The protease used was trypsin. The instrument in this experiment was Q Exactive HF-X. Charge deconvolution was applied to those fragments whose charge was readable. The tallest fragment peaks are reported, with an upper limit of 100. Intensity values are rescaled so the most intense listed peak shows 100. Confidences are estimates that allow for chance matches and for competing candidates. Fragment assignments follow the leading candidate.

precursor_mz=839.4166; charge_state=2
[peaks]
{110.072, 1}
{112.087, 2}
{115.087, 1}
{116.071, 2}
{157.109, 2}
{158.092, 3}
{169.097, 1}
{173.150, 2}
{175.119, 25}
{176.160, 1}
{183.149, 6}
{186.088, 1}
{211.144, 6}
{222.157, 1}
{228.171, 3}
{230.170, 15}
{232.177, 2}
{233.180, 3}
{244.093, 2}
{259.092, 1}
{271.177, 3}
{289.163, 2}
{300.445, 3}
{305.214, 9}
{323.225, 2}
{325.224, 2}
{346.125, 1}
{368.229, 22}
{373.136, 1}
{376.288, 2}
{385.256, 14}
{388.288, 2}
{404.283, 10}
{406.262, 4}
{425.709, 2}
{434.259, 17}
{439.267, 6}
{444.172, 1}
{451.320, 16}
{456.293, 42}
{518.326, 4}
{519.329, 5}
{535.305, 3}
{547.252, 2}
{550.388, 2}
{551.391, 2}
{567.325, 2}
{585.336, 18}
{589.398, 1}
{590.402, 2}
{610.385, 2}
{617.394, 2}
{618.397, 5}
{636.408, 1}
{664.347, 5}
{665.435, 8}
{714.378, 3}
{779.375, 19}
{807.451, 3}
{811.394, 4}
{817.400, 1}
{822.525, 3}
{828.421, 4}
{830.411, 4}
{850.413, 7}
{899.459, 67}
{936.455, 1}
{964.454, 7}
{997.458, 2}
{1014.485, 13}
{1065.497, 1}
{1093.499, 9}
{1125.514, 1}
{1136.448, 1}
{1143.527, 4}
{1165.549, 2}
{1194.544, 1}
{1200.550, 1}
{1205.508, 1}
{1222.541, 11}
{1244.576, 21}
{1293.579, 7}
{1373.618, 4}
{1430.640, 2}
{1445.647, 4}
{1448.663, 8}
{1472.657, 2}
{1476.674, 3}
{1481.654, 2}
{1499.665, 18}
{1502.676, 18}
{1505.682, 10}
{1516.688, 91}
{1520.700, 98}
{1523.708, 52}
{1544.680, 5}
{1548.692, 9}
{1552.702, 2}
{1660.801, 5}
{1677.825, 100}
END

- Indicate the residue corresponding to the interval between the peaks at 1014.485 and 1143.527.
  The residue mass of glutamate (E) is 129.043, which matches the gap of 129.042.

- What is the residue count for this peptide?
  The peptide is 12 residues long.

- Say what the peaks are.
  175.119 = y1; 385.256 = y3; 456.293 = y4; 585.336 = y5; 714.378 = y6; 828.421 = y7; 899.459 = y8; 1014.485 = y9; 1143.527 = y10; 1244.576 = y11; 434.259 = b1; 535.305 = b2; 664.347 = b3; 779.375 = b4; 850.413 = b5; 964.454 = b6; 1093.499 = b7; 1222.541 = b8; 1293.579 = b9; 157.109 = y1-18; 158.092 = y1-17; 271.177 = y2-17; 368.229 = y3-17; 439.267 = y4-17; 567.325 = y5-18; 811.394 = y7-17; 997.458 = y9-17; 1125.514 = y10-18; 1205.508 = b8-17; 406.262 = a1; 936.455 = a6; 1065.497 = a7; 1194.544 = a8; 830.411 = precursor-18(2+); 1677.825 = precursor; 346.125 = TED internal; 373.136 = NEE internal; 444.172 = ANEE internal; 112.087 = imm R-17; 305.214 = intact tag

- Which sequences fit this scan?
  (+304.21)-ETEDANEEAPLR
How sure: 99%

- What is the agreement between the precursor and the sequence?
  From the calculated m/z, 839.4162, an error of +0.5 ppm follows.

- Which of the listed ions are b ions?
  b1, b2, b3, b4, b5, b6, b7, b8 and b9.

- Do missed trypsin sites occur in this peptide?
  Zero missed sites.

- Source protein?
  Sarcalumenin (SRL, Q86TD4), residues 22 to 33.